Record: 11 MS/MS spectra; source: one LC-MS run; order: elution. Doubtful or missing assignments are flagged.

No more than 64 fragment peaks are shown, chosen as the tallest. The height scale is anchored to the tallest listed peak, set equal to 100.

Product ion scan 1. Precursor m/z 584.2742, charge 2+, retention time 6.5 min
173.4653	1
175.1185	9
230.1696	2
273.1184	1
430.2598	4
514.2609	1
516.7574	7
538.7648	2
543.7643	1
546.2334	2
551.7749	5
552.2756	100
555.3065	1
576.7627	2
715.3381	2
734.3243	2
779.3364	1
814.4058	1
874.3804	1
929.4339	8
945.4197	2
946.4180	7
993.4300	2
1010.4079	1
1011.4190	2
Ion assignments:
175.1185	y1
734.3243	y6
779.3364	b5
993.4300	b7
273.1184	y2-NH3
555.3065	b4-CH4SO
715.3381	b5-CH4SO
814.4058	b6-CH4SO
929.4339	b7-CH4SO
552.2756	precursor-CH4SO++
230.1696	cleaved tag
Peptide call: [+229.1629]-GM[+15.9949]NAC[+57.0215]VDR (prob. 90%)
Taxon: Chaetomium thermophilum

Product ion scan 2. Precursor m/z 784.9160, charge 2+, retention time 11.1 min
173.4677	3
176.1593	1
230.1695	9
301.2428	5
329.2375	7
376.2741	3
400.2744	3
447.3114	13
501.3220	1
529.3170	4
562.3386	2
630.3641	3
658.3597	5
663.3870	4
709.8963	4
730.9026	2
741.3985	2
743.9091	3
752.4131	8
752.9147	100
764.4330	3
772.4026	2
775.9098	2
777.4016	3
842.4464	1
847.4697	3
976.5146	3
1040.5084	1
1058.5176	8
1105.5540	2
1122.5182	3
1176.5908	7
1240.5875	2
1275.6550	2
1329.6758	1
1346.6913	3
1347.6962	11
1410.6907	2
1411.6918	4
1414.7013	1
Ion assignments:
376.2741	y1
447.3114	y2
562.3386	y3
663.3870	y4
764.4330	y5
1040.5084	y7
1240.5875	y9
329.2375	b1
400.2744	b2
529.3170	b3
658.3597	b4
1122.5182	b8
847.4697	y6-CH4SO
976.5146	y7-CH4SO
1105.5540	y8-CH4SO
1176.5908	y9-CH4SO
741.3985	b5-CH4SO
842.4464	b6-CH4SO
1058.5176	b8-CH4SO
301.2428	a1
501.3220	a3
630.3641	a4
752.9147	precursor-CH4SO++
775.9098	precursor-H2O++
230.1695	cleaved tag
Peptide call: [+229.1629]-VAEEM[+15.9949]TTDAK[+229.1629] (prob. 99%)
Taxon: Chaetomium thermophilum

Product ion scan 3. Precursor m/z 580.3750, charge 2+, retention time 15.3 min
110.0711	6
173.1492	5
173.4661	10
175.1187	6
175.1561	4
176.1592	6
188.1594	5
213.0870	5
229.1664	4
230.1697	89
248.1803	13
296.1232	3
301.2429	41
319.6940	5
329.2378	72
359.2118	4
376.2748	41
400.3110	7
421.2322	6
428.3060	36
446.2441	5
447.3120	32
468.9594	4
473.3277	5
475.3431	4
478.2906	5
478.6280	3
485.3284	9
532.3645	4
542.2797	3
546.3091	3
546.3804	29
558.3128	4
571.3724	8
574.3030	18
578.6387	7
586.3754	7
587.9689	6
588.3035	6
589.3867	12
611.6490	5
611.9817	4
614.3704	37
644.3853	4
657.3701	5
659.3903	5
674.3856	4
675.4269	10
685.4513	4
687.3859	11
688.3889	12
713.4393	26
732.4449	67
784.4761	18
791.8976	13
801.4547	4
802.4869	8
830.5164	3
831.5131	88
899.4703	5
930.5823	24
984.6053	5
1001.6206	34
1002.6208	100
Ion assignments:
376.2748	y1
447.3120	y2
546.3804	y3
675.4269	y4
732.4449	y5
831.5131	y6
329.2378	b1
428.3060	b2
485.3284	b3
614.3704	b4
713.4393	b5
784.4761	b6
301.2429	a1
400.3110	a2
586.3754	a4
571.3724	precursor-H2O++
230.1697	cleaved tag
Peptide call: [+229.1629]-VVGEVAK[+229.1629] (prob. 99%)
Taxon: Chaetomium thermophilum

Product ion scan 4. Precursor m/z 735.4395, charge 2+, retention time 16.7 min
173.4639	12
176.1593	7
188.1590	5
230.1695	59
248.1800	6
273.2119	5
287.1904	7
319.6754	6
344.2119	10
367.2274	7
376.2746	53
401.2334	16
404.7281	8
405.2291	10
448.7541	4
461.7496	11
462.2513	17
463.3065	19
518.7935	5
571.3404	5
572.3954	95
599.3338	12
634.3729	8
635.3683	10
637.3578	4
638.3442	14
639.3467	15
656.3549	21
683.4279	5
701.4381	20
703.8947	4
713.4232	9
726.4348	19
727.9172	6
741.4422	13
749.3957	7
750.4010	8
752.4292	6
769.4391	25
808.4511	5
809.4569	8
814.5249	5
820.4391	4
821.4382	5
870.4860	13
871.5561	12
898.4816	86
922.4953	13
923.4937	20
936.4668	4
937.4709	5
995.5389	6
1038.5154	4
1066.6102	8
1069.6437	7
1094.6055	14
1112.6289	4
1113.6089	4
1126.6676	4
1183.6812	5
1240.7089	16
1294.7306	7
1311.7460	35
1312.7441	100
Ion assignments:
376.2746	y1
572.3954	y3
701.4381	y4
814.5249	y5
1069.6437	y8
1126.6676	y9
1183.6812	y10
287.1904	b1
344.2119	b2
401.2334	b3
599.3338	b5
656.3549	b6
769.4391	b7
898.4816	b8
995.5389	b9
1094.6055	b10
683.4279	y4-H2O
638.3442	b6-H2O
571.3404	a5
741.4422	a7
870.4860	a8
1066.6102	a10
726.4348	precursor-H2O++
230.1695	cleaved tag
Peptide call: [+229.1629]-GGGPTGLEPVK[+229.1629] (prob. 99%)
Taxon: Chaetomium thermophilum

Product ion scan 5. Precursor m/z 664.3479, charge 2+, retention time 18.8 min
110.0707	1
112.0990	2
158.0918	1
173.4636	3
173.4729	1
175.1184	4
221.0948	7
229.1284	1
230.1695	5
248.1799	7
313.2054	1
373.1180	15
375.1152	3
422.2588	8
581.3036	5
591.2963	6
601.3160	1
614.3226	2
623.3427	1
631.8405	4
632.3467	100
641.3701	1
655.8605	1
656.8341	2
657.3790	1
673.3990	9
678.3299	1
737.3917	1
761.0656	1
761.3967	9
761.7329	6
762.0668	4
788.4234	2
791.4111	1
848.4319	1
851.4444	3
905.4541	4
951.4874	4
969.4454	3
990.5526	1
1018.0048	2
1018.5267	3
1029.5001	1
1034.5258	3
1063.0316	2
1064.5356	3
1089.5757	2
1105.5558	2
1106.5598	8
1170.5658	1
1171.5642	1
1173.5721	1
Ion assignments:
175.1184	y1
673.3990	y7
788.4234	y8
951.4874	y9
969.4454	b7
158.0918	y1-NH3
229.1284	y2-NH3
591.2963	b3-CH4SO
678.3299	b4-CH4SO
791.4111	b5-CH4SO
848.4319	b6-CH4SO
905.4541	b7-CH4SO
1089.5757	b9-CH4SO
632.3467	precursor-CH4SO++
230.1695	cleaved tag
Peptide call: [+229.1629]-M[+15.9949]YDSLGGLAR (prob. 90%)
Taxon: Chaetomium thermophilum

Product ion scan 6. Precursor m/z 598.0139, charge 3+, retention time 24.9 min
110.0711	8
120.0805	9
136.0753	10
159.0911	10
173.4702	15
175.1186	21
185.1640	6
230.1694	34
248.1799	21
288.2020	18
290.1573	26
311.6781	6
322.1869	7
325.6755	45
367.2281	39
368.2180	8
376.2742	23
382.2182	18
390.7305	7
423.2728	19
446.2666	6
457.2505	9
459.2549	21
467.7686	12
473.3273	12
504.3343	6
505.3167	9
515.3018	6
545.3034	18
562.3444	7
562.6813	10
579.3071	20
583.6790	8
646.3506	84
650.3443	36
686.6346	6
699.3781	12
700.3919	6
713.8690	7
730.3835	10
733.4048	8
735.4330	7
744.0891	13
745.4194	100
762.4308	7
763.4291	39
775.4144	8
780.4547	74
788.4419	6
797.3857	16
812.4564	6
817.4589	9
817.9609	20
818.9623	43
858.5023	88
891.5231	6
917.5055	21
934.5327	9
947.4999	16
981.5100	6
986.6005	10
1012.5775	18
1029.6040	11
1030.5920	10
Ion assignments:
175.1186	y1
423.2728	y5++
733.4048	b4
947.4999	b6
120.0805	immonium F
230.1694	cleaved tag
Peptide call: [+229.1629]-NLFEVDEAIK[+229.1629]R (prob. 75%)

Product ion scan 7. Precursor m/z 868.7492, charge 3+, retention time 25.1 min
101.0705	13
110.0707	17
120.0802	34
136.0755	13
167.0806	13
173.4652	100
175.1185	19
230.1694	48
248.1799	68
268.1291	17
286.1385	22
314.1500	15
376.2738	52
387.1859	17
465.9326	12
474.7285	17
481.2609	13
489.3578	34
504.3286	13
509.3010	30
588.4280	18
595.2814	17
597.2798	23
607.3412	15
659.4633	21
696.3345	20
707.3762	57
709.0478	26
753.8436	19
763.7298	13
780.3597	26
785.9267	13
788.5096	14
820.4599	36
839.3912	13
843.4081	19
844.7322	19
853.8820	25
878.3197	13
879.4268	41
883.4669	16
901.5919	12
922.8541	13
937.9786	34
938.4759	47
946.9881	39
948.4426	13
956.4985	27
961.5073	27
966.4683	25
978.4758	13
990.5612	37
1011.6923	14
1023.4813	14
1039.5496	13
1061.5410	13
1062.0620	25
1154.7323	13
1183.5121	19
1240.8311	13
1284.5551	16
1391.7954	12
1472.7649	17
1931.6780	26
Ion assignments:
376.2738	y1
707.3762	y4
820.4599	y5
990.5612	y7
780.3597	b4
879.4268	b5
966.4683	b6
1023.4813	b7
1183.5121	b8
1284.5551	b9
948.4426	b6-H2O
136.0755	immonium Y
230.1694	cleaved tag
Peptide call: [+229.1629]-YEEEVSGC[+57.0215]TAC[+57.0215]VGLITDDK[+229.1629] (prob. 90%)
Taxon: Chaetomium thermophilum

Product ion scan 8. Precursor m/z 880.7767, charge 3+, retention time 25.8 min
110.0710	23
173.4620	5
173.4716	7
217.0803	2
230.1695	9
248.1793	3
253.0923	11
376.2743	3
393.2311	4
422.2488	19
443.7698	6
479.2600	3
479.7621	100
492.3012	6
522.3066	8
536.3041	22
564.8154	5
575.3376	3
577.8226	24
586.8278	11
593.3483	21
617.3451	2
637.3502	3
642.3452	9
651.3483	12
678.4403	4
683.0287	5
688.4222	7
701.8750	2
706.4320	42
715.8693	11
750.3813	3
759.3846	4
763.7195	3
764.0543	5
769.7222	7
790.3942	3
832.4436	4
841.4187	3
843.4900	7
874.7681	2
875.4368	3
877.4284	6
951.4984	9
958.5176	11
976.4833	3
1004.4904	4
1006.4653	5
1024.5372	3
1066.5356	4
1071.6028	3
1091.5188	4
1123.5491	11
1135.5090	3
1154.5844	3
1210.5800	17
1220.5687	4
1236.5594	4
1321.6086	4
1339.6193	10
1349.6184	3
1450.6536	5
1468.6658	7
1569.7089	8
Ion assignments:
951.4984	y6
1066.5356	y7
1123.5491	y8
1210.5800	y9
1339.6193	y10
1468.6658	y11
1569.7089	y12
393.2311	b1
492.3012	b2
593.3483	b3
706.4320	b4
843.4900	b5
422.2488	b5++
958.5176	b6
479.7621	b6++
1071.6028	b7
536.3041	b7++
586.8278	b8++
651.3483	b9++
715.8693	b10++
759.3846	b11++
217.0803	y2-H2O
1321.6086	y10-H2O
1450.6536	y11-H2O
575.3376	b3-H2O
688.4222	b4-H2O
577.8226	b8-H2O++
642.3452	b9-H2O++
750.3813	b11-H2O++
678.4403	a4
874.7681	precursor-H2O+++
253.0923	internal-HD
479.2600	internal-IHDL
617.3451	internal-SGDK[+229.1629]
110.0710	immonium H
230.1695	cleaved tag
Peptide call: [+229.1629]-YVTIHDLTEESGDK[+229.1629]MEVDT (prob. 99%)
Taxon: Chaetomium thermophilum

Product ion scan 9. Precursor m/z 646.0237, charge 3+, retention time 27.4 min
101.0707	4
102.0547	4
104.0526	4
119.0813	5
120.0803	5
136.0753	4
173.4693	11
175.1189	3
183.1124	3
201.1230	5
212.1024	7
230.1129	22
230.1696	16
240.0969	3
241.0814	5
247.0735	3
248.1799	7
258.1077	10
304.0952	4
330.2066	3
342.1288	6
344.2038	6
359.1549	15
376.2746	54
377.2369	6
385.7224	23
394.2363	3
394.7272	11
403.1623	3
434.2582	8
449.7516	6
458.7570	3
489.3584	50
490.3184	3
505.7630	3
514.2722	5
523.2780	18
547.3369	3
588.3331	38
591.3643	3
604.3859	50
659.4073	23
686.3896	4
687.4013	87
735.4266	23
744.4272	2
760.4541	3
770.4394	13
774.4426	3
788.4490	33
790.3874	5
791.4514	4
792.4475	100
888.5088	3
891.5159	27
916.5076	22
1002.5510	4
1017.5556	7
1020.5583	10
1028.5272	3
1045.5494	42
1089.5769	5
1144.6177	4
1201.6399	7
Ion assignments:
376.2746	y1
489.3584	y2
604.3859	y3
735.4266	y4
792.4475	y5
891.5159	y6
1020.5583	y7
377.2369	b1
434.2582	b2
588.3331	b4
687.4013	b5
788.4490	b6
916.5076	b7
1045.5494	b8
1144.6177	b9
1201.6399	b10
774.4426	y5-H2O
1002.5510	y7-H2O
770.4394	b6-H2O
1028.5272	b8-NH3
659.4073	a5
760.4541	a6
888.5088	a7
1017.5556	a8
183.1124	internal-VT-H2O
201.1230	internal-VT
212.1024	internal-GPG
230.1129	internal-TQ
240.0969	internal-QE-H2O
247.0735	internal-MD
258.1077	internal-QE
304.0952	internal-GMD
359.1549	internal-TQE
403.1623	internal-VGMD
101.0707	immonium Q
102.0547	immonium E
104.0526	immonium M
120.0803	immonium F
230.1696	cleaved tag
Peptide call: [+229.1629]-FGPGVTQEVGMDLK[+229.1629] (prob. 99%)
Taxon: Chaetomium thermophilum

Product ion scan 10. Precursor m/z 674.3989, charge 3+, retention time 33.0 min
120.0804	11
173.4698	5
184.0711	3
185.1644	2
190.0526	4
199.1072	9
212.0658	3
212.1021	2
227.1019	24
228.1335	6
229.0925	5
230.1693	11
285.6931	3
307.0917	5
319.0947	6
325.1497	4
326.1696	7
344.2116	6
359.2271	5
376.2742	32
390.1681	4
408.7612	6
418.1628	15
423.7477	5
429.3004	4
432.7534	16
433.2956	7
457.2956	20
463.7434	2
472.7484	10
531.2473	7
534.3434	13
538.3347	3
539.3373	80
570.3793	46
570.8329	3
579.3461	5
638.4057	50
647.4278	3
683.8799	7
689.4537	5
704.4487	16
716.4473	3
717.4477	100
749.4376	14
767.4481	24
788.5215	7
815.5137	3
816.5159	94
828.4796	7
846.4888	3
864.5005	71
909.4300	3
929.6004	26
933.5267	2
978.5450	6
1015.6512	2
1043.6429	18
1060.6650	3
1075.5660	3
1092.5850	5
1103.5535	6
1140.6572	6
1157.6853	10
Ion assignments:
376.2742	y1
539.3373	y2
638.4057	y3
767.4481	y4
864.5005	y5
432.7534	y5++
978.5450	y6
1092.5850	y7
344.2116	b1
457.2956	b2
570.3793	b3
717.4477	b4
816.5159	b5
929.6004	b6
1043.6429	b7
1157.6853	b8
749.4376	y4-H2O
846.4888	y5-H2O
423.7477	y5-H2O++
1075.5660	y7-NH3
1140.6572	b8-NH3
429.3004	a2
689.4537	a4
788.5215	a5
1015.6512	a7
199.1072	internal-PE-CO
212.1021	internal-NP
227.1019	internal-PE
228.1335	internal-IN
229.0925	internal-NN
326.1696	internal-PEV
120.0804	immonium F
230.1693	cleaved tag
Peptide call: [+229.1629]-NILFVINNPEVYK[+229.1629] (prob. 99%)
Taxon: Chaetomium thermophilum

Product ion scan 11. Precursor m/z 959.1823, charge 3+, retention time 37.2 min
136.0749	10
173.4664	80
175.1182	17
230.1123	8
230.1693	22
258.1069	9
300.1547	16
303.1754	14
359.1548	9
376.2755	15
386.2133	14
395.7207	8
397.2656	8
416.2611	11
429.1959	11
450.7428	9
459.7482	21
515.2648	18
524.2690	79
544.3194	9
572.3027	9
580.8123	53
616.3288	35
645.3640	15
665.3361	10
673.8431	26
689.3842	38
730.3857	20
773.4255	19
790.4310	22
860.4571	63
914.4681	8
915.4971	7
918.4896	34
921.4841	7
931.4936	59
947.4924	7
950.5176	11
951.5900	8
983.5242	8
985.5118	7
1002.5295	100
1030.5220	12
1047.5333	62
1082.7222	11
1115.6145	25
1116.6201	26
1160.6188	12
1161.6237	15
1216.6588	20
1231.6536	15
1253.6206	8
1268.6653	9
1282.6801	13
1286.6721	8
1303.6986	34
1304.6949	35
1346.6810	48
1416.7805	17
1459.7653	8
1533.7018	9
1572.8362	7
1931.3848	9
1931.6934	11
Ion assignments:
175.1182	y1
303.1754	y2
416.2611	y3
544.3194	y4
645.3640	y5
773.4255	y6
860.4571	y7
931.4936	y8
1002.5295	y9
1115.6145	y10
1216.6588	y11
1303.6986	y12
1416.7805	y13
689.3842	b4
790.4310	b5
918.4896	b6
1047.5333	b7
1160.6188	b8
1231.6536	b9
1346.6810	b10
1459.7653	b11
1572.8362	b12
914.4681	y8-NH3
985.5118	y9-NH3
1286.6721	y12-NH3
1282.6801	b10-CH4SO
230.1123	internal-QT
258.1069	internal-QE
300.1547	internal-LAD
359.1548	internal-TQE
429.1959	internal-ELAD
230.1693	cleaved tag
1116.6201	y10 isotope
1161.6237	b8 isotope
1304.6949	y12 isotope
Peptide call: [+229.1629]-LM[+15.9949]AQTQELADIISTLAASQTQLQR (prob. 99%)
Taxon: Chaetomium thermophilum

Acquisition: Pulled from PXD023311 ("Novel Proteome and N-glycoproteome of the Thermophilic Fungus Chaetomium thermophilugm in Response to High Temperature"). Sample: Thermochaetoides thermophila. Sample conditions: strain: CGMCC 3.17990; material: mycelium; medium: CCM medium; time: 3 days growth; temperature: 30, 50 and 55 °C mixed in one TMT set; fraction: 4. Digestion was done with trypsin. Instrument: Q Exactive Plus; fragmentation: HCD.